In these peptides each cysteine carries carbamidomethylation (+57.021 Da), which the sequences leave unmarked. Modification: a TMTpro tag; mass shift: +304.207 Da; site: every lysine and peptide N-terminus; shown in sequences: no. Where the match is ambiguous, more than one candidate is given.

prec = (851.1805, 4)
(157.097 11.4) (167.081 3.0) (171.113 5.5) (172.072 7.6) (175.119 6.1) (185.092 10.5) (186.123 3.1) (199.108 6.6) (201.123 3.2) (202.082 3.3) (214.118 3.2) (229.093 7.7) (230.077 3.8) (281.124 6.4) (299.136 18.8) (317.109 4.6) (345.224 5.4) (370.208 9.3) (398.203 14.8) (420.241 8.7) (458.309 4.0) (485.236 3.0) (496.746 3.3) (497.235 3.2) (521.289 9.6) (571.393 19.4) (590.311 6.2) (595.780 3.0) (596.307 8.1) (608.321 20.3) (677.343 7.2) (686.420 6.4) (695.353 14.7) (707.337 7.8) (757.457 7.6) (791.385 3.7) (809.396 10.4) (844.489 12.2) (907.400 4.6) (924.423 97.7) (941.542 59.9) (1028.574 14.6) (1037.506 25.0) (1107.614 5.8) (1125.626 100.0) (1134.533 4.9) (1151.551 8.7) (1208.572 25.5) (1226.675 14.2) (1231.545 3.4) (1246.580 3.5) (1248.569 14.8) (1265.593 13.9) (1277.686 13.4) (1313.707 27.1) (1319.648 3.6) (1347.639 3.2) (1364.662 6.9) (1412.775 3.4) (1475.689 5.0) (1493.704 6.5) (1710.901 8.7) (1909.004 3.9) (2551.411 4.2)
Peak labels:
y1	175.119
y3	345.224
y4	458.309
y5	571.393
y6	686.420
y7	757.457
y8	844.489
y9	941.542
y10	1028.574
y11	1125.626
y12	1226.675
y13	1313.707
y14	1412.775
y17	1710.901
y19	1909.004
b1	420.241
b2	521.289
b3	608.321
b4	695.353
b5	809.396
b6	924.423
b7	1037.506
b8	1151.551
b9	1208.572
b10	1265.593
b11	1364.662
b12	1493.704
y11-H2O	1107.614
b3-H2O	590.311
b4-H2O	677.343
b5-H2O	791.385
b6-NH3	907.400
b8-NH3	1134.533
b10-NH3	1248.569
b11-NH3	1347.639
b12-H2O	1475.689
internal GV	157.097
internal PS-H2O	167.081
internal LG	171.113
internal NG	172.072
internal PS	185.092
internal NV-CO	186.123
internal PT	199.108
internal SN	202.082
internal NV	214.118
internal NGG	229.093
internal ND	230.077
internal PSN-H2O	281.124
internal PSN	299.136
internal SND	317.109
internal PSNV	398.203
internal PSNVS	485.236
internal PTPSN	497.235
internal PTPSNV	596.307
Best hit: DTSSNDINGGVEPTPSNVSTPSPSADLLGLR (firm)
Modifications: only the fixed ones | Formula: C136[13C]7H234N38[15N]2O55 | Error: +0.3 ppm | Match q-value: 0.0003 | Protein match: AP-2 complex subunit alpha (Ap2a1, A0A8I6A4J2) | Organism: Rattus norvegicus | Neutral mass: 3400.693 Da | Residues whose order the peaks leave open: P13-T14, P15-N17, G29-L30

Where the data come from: Taxonomy: Rattus norvegicus. Experimental condition: material: hippocampus; time: young adult (8 weeks old at start); tmt mix: ethanol gavage and water gavage rats; fraction: 15. Proteolysis was carried out with trypsin. The mass spectrometer was Q Exactive HF.